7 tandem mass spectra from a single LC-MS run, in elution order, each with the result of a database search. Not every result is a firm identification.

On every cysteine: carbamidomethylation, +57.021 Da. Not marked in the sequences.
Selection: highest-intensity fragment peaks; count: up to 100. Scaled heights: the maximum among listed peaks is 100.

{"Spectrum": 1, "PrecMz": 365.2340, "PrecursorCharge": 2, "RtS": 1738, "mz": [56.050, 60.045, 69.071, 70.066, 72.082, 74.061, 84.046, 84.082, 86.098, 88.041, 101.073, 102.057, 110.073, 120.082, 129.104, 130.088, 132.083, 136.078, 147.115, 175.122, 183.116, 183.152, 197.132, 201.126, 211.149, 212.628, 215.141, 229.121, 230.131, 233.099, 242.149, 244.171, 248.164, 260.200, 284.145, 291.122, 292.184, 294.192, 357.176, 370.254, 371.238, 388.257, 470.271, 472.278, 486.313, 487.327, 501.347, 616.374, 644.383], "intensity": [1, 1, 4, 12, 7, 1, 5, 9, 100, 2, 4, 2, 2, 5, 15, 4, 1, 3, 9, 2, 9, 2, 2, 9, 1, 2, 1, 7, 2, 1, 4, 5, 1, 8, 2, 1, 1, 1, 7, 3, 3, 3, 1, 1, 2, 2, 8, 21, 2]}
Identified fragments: no ion series assigned
Peptide matches: not identified

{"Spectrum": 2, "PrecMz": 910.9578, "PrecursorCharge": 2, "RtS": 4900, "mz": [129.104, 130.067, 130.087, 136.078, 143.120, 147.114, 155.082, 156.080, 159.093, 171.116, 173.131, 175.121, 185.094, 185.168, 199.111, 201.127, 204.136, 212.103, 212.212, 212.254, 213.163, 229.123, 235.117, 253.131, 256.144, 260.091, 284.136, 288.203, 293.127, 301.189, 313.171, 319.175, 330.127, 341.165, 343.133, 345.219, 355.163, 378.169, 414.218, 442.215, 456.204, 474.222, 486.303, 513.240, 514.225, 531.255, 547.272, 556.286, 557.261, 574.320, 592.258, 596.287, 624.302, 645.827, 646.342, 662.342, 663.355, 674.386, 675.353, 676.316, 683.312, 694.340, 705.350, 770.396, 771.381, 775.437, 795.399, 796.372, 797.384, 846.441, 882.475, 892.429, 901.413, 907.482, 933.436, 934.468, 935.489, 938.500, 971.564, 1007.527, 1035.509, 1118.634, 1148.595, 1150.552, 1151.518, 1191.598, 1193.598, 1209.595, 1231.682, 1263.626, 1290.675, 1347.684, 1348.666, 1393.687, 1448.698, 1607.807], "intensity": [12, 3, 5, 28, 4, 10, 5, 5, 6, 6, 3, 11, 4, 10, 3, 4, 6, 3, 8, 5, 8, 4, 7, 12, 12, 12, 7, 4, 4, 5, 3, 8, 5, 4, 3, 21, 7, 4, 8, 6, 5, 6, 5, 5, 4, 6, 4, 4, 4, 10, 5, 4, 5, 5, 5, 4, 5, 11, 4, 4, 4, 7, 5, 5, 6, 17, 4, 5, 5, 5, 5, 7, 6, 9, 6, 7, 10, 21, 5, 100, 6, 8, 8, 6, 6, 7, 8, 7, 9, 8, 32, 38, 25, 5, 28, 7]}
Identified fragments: no ion series assigned
Peptide matches: no confident match

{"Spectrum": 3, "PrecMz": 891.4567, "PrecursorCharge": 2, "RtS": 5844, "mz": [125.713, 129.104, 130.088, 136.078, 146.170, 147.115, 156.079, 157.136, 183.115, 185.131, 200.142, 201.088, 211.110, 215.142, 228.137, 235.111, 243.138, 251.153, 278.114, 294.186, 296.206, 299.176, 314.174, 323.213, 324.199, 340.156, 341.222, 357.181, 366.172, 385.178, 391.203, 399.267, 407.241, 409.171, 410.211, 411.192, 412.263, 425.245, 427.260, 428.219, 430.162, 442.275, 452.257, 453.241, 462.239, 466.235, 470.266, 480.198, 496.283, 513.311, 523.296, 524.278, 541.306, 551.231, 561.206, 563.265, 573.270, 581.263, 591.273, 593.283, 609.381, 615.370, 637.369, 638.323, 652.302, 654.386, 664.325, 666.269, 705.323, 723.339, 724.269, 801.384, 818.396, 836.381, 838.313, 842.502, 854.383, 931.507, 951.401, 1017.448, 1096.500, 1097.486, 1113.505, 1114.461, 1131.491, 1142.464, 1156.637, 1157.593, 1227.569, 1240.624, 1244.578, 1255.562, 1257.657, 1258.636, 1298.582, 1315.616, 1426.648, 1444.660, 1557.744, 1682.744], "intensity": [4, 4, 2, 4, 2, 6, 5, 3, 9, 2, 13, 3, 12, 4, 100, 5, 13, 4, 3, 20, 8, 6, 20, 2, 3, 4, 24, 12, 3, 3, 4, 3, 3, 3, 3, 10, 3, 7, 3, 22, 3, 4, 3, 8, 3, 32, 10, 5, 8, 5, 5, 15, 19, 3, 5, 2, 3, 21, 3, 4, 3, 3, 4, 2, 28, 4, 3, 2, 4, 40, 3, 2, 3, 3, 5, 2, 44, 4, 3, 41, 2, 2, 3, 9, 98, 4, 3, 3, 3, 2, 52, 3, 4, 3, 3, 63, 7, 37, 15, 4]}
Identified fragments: no ion series assigned
Peptide matches: none found

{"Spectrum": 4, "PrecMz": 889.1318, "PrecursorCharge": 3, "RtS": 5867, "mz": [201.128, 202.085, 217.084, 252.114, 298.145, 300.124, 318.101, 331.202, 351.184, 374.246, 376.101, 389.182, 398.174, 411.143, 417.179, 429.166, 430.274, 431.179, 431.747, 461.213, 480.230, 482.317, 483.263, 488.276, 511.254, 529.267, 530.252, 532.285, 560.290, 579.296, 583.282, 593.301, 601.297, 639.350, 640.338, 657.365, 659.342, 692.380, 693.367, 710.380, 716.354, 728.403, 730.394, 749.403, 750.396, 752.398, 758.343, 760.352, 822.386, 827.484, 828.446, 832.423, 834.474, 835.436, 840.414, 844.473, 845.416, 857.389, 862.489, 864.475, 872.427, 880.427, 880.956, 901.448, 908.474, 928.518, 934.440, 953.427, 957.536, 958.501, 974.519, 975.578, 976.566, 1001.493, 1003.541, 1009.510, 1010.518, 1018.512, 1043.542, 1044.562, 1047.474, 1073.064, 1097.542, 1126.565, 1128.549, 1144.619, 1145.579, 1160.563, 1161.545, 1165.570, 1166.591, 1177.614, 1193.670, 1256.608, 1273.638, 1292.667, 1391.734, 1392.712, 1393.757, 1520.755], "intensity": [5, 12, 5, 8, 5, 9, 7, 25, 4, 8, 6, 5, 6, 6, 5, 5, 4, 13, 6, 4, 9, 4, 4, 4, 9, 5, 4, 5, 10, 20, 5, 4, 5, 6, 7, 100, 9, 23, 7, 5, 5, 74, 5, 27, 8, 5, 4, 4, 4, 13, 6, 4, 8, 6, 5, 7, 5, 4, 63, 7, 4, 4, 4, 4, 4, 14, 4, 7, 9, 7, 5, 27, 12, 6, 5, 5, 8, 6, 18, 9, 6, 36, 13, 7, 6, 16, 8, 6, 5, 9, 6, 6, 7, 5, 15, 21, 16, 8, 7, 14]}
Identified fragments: no ion series assigned
Peptide matches: unassigned

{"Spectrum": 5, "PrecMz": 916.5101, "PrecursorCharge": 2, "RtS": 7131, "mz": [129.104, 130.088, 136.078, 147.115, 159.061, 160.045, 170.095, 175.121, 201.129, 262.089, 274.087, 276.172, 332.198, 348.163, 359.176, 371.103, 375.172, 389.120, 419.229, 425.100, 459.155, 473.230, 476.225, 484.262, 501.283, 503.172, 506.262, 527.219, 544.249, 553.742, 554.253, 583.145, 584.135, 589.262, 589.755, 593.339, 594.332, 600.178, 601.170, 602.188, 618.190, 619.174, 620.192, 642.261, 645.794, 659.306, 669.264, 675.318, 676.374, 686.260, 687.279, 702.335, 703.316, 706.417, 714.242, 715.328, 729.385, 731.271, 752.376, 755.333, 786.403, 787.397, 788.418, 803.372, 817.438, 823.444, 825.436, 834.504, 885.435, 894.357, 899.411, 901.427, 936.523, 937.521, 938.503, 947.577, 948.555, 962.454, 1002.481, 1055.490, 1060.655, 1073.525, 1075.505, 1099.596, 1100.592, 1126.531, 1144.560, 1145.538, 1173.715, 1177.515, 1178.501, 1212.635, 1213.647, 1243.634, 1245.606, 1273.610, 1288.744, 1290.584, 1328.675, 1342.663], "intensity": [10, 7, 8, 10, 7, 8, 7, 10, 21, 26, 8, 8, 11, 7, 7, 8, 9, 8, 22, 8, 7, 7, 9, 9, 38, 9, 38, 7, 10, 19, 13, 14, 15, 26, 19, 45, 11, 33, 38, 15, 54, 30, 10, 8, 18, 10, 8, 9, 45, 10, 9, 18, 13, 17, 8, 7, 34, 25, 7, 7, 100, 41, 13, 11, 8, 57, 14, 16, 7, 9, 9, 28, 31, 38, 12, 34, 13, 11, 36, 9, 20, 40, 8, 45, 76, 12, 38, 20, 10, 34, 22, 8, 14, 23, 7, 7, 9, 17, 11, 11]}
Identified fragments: no ion series assigned
Peptide matches: not identified

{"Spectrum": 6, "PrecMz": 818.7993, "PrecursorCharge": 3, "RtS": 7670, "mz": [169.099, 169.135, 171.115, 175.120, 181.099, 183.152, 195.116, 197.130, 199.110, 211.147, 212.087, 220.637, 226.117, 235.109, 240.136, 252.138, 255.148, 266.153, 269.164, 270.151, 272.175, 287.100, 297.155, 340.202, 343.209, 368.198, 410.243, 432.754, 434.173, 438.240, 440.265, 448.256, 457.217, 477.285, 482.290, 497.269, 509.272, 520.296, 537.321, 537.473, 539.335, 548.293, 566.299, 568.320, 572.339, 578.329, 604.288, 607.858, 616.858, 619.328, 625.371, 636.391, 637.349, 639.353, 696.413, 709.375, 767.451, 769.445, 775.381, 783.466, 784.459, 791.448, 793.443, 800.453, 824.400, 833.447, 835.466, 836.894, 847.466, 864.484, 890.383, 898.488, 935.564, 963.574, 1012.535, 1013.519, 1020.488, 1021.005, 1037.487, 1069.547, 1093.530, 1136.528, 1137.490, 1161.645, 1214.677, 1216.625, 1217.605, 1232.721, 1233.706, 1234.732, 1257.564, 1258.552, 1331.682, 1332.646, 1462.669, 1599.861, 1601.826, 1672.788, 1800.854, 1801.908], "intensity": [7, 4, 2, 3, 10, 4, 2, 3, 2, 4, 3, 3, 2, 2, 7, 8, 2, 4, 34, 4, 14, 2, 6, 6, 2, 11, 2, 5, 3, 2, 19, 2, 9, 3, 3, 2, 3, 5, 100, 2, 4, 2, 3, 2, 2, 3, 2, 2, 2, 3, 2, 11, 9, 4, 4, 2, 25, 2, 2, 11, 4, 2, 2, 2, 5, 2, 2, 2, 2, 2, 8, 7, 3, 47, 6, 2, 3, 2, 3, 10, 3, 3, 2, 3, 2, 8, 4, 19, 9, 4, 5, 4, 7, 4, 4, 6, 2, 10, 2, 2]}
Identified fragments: no ion series assigned
Peptide matches: no confident match
Several fragments fit a peptide of similar m/z: KPAAGLSAAPVPTAPAAGAPLMDFGNDFVPPAPR, 4+, precursor 818.69. Ions: 175.120 y1; 343.209 y3; 440.265 y4; 625.371 b7; 1069.547 y10; 1462.669 y13

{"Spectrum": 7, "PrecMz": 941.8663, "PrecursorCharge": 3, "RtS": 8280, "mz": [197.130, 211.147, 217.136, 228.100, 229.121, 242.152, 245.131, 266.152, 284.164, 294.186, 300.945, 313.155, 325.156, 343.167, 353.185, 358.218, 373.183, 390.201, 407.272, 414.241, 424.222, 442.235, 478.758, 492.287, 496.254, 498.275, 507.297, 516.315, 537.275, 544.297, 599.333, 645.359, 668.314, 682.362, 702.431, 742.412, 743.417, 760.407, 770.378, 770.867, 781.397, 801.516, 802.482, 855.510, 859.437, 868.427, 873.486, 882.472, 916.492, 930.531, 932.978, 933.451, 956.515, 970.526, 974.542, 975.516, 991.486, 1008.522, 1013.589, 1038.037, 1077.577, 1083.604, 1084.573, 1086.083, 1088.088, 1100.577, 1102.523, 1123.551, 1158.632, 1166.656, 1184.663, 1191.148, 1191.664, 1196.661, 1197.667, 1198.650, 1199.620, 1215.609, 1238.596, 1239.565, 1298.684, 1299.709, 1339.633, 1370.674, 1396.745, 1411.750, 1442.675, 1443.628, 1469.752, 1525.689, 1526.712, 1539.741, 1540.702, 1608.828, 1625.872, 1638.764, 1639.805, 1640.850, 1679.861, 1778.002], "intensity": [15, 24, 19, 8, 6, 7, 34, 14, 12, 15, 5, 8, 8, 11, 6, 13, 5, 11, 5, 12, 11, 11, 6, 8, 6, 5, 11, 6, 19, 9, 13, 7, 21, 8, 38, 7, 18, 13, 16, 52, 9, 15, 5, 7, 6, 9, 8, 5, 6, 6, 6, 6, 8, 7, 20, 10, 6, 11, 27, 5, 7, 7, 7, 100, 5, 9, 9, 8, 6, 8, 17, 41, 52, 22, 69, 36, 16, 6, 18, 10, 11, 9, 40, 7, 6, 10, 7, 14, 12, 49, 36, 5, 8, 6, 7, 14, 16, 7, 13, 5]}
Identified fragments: no ion series assigned
Peptide matches: no peptide assigned

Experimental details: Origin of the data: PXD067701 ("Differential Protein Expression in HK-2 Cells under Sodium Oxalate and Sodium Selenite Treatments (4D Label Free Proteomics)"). The sample comes from Homo sapiens. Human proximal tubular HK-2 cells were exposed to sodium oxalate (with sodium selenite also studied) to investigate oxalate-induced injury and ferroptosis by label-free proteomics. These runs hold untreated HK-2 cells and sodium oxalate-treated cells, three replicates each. Urea lysis, FASP trypsin digestion; nanoLC (EASY nLC 1200, 30 cm C18, 150 min gradient) on Q Exactive HF-X, data-dependent acquisition, HCD top 60. Recorded for this sample: strain: HK-2; material: cells; treatment: sodium oxalate. Cleaved with trypsin. Precursor fragmentation: HCD.